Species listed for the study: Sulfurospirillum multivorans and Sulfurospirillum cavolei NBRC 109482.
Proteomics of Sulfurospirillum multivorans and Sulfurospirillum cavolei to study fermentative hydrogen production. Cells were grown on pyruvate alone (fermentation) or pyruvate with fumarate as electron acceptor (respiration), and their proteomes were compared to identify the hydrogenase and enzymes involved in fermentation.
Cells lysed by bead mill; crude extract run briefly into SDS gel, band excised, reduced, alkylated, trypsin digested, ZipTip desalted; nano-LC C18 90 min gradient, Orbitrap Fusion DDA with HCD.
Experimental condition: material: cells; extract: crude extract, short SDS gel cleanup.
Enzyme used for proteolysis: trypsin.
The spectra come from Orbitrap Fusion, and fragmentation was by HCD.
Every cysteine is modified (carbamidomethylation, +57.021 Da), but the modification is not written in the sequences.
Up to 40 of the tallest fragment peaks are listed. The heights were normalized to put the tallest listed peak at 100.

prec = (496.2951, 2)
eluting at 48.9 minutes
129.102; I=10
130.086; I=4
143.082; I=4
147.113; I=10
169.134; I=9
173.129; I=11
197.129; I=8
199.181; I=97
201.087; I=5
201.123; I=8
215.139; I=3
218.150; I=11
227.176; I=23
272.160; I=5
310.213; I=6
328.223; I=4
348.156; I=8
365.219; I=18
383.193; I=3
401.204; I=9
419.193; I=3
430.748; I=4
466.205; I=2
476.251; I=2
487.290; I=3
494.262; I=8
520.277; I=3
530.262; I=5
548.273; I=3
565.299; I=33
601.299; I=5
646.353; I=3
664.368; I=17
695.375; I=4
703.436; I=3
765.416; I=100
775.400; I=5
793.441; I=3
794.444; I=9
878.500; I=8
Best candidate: LITVAEFAK (high)
Modifications: none
Calculated monoisotopic mass: 990.5750 Da
Backbone bonds with an ion: 8 of 8
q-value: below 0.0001
Species: Sulfurospirillum multivorans
Measured neutral mass: 990.576 Da
Residues the ladder does not order: none
Annotated peaks: {"y1-H2O": 129.102, "y1-NH3": 130.086, "y1": 147.113, "internal-IT-H2O": 197.129, "a2": 199.181, "internal-AE": 201.087, "y2-NH3": 201.123, "internal-IT": 215.139, "y2": 218.150, "b2": 227.176, "internal-TVA": 272.160, "b3-H2O": 310.213, "b3": 328.223, "internal-AEF": 348.156, "y3": 365.219, "internal-TVAE": 401.204, "internal-AEFA": 419.193, "y8-H2O^2+": 430.748, "y4-H2O": 476.251, "prec-H2O^2+": 487.290, "y4": 494.262, "y5-NH3": 548.273, "y5": 565.299, "y6-H2O": 646.353, "y6": 664.368, "y7": 765.416, "y8": 878.500}